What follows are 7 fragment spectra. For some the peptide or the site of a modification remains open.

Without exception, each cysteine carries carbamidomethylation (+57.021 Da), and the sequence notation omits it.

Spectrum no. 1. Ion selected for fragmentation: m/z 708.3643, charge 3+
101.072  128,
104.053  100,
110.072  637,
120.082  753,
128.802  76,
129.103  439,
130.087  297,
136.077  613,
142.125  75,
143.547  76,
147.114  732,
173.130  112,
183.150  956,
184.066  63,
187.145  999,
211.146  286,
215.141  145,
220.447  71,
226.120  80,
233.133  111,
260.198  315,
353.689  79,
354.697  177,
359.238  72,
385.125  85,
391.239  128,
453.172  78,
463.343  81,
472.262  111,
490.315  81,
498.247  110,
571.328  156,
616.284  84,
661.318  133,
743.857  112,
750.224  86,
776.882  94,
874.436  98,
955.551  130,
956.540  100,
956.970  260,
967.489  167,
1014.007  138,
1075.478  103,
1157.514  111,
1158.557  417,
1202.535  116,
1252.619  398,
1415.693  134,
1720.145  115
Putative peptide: PLGGFVHYGEVTNDFVMLK (confidence 0.99)
Modifications: none
Mass error: +7.2 ppm
Cleavages seen: 11 of 18
Protein's organism: Homo sapiens
Ions assigned:
104.053	M immonium
110.072	H immonium
120.082	F immonium
129.103	y1-H2O
130.087	y1-NH3
136.077	Y immonium
147.114	y1
183.150	a2
211.146	b2
260.198	y2
354.697	b7++
391.239	y3
472.262	b5
490.315	y4
571.328	b6
743.857	b14++
776.882	y13++
956.970	y17++
967.489	y8
1252.619	y11
1415.693	y12

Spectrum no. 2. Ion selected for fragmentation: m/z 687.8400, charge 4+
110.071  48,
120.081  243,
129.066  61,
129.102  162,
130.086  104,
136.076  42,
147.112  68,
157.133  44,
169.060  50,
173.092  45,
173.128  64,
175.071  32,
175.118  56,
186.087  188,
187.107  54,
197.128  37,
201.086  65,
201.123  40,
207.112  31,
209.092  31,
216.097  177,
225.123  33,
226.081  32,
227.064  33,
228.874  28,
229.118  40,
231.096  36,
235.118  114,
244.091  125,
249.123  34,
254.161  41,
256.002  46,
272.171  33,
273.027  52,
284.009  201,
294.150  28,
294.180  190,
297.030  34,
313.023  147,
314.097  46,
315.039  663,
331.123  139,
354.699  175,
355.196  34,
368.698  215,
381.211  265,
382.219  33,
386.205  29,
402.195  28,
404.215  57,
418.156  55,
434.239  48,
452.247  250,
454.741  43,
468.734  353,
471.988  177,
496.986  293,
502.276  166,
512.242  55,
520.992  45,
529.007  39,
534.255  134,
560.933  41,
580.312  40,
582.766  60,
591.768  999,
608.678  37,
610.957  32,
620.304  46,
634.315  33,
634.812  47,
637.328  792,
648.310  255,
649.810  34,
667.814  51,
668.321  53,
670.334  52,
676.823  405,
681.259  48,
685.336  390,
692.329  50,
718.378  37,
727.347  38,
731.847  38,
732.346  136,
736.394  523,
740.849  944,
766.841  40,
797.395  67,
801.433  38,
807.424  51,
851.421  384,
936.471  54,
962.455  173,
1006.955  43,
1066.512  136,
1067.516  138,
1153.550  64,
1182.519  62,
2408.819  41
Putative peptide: VRFTPHAEMDLGQLSSQDVGQASFK (confidence 0.90)
Modifications: none
Mass error: -1.0 ppm
Cleavages seen: 10 of 24
Protein's organism: Homo sapiens
Ions assigned:
110.071	H immonium
120.081	b2-NH3++
129.102	y1-H2O
130.086	y1-NH3
147.112	y1
294.180	y2
331.123	int(SQD)
368.698	y7++
381.211	y3
386.205	int(GQLS)
418.156	int(SSQD)
434.239	y4-H2O
452.247	y4
502.276	int(RFTP)
580.312	y5
620.304	y6-NH3
637.328	y6
681.259	int(PHAEMD)
718.378	y7-H2O
736.394	y7
851.421	y8
962.455	y9-NH3
1066.512	y10
1067.516	y10 iso1
1153.550	y11

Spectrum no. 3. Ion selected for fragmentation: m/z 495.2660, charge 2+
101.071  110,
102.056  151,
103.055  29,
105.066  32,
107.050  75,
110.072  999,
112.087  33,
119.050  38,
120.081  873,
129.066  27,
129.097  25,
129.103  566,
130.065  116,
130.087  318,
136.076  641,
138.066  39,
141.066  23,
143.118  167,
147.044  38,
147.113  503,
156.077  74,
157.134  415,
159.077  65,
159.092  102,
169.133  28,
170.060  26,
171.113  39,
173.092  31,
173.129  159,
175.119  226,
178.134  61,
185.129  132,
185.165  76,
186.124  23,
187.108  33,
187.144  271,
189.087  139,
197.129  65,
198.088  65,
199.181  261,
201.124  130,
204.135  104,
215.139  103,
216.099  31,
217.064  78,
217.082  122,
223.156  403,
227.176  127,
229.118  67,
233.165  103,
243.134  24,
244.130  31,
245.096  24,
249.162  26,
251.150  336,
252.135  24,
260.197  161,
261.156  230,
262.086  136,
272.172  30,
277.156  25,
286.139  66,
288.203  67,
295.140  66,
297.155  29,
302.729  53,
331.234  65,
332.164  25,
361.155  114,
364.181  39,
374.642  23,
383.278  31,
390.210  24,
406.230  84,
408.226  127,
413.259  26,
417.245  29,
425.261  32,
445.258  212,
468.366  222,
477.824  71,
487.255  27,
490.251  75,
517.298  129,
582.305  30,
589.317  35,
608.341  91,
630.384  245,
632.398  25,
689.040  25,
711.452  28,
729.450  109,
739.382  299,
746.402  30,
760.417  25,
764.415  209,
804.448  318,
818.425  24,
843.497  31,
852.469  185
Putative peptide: HLMSLFGGK (confidence 0.99)
Modifications: none
Mass error: +1.0 ppm
Cleavages seen: 7 of 8
Protein's organism: Homo sapiens
Ions assigned:
110.072	H immonium
120.081	F immonium
129.103	y1-H2O
130.087	y1-NH3
147.113	y1
186.124	y2-H2O
187.108	y2-NH3
204.135	y2
223.156	a2
244.130	y3-NH3
251.150	b2
261.156	y3
332.164	int(LMS)
364.181	b3-H2O
408.226	y4
582.305	b5
608.341	y6
739.382	y7
852.469	y8

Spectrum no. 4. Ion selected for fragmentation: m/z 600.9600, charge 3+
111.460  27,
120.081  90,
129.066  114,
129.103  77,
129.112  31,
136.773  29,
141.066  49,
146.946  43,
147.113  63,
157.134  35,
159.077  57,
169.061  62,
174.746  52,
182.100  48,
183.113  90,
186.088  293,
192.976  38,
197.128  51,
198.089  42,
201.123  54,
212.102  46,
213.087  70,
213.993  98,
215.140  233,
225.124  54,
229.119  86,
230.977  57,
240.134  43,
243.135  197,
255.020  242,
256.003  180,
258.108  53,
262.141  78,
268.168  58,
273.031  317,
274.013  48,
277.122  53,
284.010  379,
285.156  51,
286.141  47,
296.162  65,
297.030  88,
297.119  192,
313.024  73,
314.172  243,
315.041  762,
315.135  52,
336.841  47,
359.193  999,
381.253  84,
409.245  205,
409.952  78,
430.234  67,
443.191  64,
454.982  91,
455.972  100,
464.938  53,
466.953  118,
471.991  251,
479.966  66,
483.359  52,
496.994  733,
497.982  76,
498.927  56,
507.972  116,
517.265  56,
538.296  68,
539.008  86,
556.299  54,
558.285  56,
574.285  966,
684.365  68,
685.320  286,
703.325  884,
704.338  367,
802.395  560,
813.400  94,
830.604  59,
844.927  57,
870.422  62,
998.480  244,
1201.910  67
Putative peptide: ELALEGAEGQVEGSAPDK at M+1 (confidence 0.90)
Modifications: none
Cleavages seen: 14 of 17
Protein's organism: Homo sapiens
Ions assigned:
129.066	int(GA)
129.103	y1-H2O
141.066	int(SA-H2O)
147.113	y1
159.077	int(SA)
186.088	int(GQ)
201.123	int(VE-CO)
213.087	int(PD)
215.140	a2
225.124	b2-H2O
229.119	int(VE)
243.135	b2
258.108	int(EGA)
262.141	y2
285.156	int(GQV)
286.141	int(VEG)
296.162	b3-H2O
314.172	b3
359.193	y3
409.245	b4-H2O
430.234	y4
517.265	y5
556.299	b5
574.285	y6
684.365	b7
685.320	y7-H2O
703.325	y7
802.395	y8
813.400	b8
870.422	b9
998.480	b10

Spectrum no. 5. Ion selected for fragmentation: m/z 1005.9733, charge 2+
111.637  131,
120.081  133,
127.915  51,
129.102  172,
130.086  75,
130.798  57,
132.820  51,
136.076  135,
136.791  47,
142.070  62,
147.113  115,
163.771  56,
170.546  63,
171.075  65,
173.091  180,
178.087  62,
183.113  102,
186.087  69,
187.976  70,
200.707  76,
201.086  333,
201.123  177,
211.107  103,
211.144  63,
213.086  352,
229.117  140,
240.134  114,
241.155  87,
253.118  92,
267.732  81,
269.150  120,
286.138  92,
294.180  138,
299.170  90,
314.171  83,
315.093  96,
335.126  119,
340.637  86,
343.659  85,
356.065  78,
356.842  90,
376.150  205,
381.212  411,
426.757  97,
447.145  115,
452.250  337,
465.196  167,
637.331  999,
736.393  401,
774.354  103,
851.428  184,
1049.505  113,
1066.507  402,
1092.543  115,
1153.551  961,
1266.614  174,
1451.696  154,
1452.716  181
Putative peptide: AEMDLGQLSSQDVGQASFK (confidence 0.99)
Modifications: none
Mass error: -2.2 ppm
Cleavages seen: 12 of 18
Protein's organism: Homo sapiens
Ions assigned:
120.081	F immonium
129.102	y1-H2O
130.086	y1-NH3
147.113	y1
173.091	a2
183.113	int(LS-H2O)
186.087	int(GQ)
201.086	b2
201.123	int(LS)
229.117	int(DL)
286.138	int(DLG)
294.180	y2
299.170	int(LGQ)
381.212	y3
452.250	y4
637.331	y6
736.393	y7
851.428	y8
1049.505	y10-NH3
1066.507	y10
1153.551	y11
1266.614	y12
1451.696	y14

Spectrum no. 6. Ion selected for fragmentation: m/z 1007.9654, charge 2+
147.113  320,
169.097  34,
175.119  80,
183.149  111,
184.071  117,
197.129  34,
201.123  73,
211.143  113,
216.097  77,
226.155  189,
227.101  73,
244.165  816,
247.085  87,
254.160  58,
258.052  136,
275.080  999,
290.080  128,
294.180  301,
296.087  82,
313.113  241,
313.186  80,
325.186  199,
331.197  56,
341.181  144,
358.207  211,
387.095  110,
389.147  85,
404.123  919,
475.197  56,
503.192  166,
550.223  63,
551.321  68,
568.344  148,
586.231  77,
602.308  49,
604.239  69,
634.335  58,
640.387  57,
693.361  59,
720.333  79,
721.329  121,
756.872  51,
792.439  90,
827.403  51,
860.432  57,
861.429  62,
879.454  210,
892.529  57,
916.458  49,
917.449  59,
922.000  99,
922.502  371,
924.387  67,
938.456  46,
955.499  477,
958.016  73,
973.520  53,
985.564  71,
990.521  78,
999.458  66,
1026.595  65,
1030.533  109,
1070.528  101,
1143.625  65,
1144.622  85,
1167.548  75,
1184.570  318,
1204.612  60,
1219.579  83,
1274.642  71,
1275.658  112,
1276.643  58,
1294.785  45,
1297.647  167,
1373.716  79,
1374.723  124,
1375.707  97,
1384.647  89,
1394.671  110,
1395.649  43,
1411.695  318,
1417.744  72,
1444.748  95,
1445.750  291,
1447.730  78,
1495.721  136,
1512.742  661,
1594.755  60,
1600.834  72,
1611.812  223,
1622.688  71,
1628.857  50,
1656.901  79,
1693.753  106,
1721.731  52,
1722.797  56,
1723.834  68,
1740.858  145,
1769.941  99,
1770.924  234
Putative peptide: NCEVTNLNDYRENVFK (confidence 0.99)
Modifications: only the fixed ones
Mass error: -2.6 ppm
Cleavages seen: 12 of 15
Protein's organism: Homo sapiens
Ions assigned:
147.113	y1
201.123	int(VT)
216.097	int(TN)
247.085	a2
258.052	b2-NH3
275.080	b2
290.080	int(CE)
294.180	y2
387.095	b3-NH3
389.147	int(CEV)
404.123	b3
475.197	a4
503.192	b4
586.231	b5-H2O
604.239	b5
756.872	y12++
792.439	y6
955.499	y7
999.458	precursor-NH3++
1070.528	y8
1167.548	y9-NH3
1184.570	y9
1297.647	y10
1394.671	y11-NH3
1411.695	y11
1495.721	y12-NH3
1512.742	y12
1611.812	y13
1622.688	b13
1723.834	y14-NH3
1740.858	y14

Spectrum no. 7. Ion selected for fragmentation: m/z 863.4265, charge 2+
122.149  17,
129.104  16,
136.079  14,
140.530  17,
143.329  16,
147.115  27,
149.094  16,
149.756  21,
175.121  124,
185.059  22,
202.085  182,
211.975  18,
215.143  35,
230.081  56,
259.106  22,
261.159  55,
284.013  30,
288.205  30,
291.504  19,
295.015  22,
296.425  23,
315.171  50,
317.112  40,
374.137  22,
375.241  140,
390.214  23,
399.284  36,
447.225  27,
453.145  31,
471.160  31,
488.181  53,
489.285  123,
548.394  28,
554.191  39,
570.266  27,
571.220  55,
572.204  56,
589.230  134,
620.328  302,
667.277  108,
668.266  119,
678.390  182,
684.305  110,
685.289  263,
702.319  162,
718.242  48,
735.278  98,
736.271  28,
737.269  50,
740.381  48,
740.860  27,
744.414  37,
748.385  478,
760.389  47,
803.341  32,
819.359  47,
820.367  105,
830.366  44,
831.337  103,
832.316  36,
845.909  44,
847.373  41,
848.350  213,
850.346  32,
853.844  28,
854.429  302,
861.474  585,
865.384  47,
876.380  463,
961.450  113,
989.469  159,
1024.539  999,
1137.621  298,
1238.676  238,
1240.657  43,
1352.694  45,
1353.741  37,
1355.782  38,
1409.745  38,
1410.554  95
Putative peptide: [Carbamyl]-NSKN[Deamidated]TLYLQMNSLR (confidence 0.40); or [Carbamyl]-NSKNTLYLQMNSLR at M+1 (confidence 0.35); or [Carbamyl]-N[Deamidated]SKNTLYLQMNSLR (confidence 0.10); or N[Deamidated]SK[Carbamyl]NTLYLQMNSLR (confidence 0.10)
Ions assigned (first sequence):
136.079	Y immonium
175.121	y1
202.085	int(NS)
215.143	int(TL)
288.205	y2
315.171	int(NSL)
375.241	y3
489.285	y4
620.328	y5
748.385	y6
861.474	y7
1024.539	y8
1137.621	y9
1238.676	y10

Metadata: The sample was sourced from Homo sapiens. The spectra were recorded with HCD fragmentation.